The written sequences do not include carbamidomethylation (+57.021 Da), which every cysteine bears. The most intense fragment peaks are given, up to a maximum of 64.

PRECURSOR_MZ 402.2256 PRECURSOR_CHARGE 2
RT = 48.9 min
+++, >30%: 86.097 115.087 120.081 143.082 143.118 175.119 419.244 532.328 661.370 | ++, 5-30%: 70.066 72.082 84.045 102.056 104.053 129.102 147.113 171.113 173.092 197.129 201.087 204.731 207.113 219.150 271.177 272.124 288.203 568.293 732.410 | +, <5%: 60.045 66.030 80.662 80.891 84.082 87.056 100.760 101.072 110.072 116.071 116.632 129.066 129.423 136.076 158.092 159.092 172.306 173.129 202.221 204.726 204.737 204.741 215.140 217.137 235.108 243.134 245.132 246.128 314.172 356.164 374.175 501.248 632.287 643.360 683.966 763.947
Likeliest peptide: AAELMLR - 99%
Mods: none; Formula: C34H62N10O10S; Calculated monoisotopic mass: 802.4371 Da; Precursor error: -0.6 ppm; Precursor neutral mass: 802.437 Da
Peak labels:
* 115.087 = a2
* 86.097 = immonium L/I
* 143.082 = b2
* 532.328 = y4
* 175.119 = y1
* 419.244 = y3
* 661.370 = y5
* 102.056 = immonium E
* 104.053 = immonium M
* 288.203 = y2
* 201.087 = AE internal
* 272.124 = b3
* 173.092 = AE-CO internal
* 271.177 = y2-NH3
* 732.410 = y6
* 84.045 = immonium E-H2O
* 245.132 = LM internal
* 158.092 = y1-NH3
* 643.360 = y5-H2O
* 217.137 = LM-CO internal
* 215.140 = EL-CO internal
* 374.175 = ELM internal
* 243.134 = EL internal
* 314.172 = AEL internal
* 356.164 = ELM-H2O internal

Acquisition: The digest was prepared with trypsin. Instrument used: Q Exactive.